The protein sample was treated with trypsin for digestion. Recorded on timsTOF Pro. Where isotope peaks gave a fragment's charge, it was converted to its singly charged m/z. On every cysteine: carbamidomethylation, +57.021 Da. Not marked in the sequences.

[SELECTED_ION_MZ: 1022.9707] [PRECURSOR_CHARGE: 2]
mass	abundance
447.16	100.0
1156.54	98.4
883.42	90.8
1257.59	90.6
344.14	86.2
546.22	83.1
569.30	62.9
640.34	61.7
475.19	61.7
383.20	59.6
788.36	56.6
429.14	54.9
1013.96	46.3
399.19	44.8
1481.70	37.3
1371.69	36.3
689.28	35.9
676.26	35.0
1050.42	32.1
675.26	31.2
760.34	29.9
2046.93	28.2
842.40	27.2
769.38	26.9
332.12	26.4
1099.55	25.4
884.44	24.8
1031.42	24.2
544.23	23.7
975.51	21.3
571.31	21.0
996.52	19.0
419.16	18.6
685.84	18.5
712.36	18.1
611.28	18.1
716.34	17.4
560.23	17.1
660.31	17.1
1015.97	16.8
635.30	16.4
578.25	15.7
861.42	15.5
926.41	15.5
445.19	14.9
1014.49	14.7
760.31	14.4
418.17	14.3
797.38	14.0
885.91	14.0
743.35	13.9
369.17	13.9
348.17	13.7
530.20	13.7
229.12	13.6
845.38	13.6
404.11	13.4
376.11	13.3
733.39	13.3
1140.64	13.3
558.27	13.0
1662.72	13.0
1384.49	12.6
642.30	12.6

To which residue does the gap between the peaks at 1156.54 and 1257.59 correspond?
The separation is 101.05, consistent with threonine (T) at residue mass 101.05.

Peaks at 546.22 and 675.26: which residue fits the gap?
Subtraction gives 129.04, which matches the residue mass of glutamate (E) (129.04).

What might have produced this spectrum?
VEDMAELTCLNEASVLHN
Match probability: 99%

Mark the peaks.
229.12 [b2], 344.14 [b3], 383.20 [y3], 447.16 [EDMA internal], 475.19 [b4], 546.22 [b5], 569.30 [y5], 640.34 [y6], 675.26 [b6], 685.84 [y12++], 769.38 [y7], 788.36 [b7], 842.40 [y15-H2O++], 883.42 [y8], 996.52 [y9], 1013.96 [p-H2O++], 1031.42 [b9-H2O], 1156.54 [y10], 1257.59 [y11], 1481.70 [y13-H2O], 1662.72 [b15]

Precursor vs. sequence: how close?
Calculation gives m/z 1022.9693, hence an error of +1.3 ppm.

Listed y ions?
y3, y5, y6, y7, y8, y9, y10, y11 and y12.

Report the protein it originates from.
Myosin-10 (MYH10, P35580), residues 87 to 104; it is shared, with other genes numbering 2.

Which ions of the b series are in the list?
b2, b3, b4, b5, b6, b7 and b15.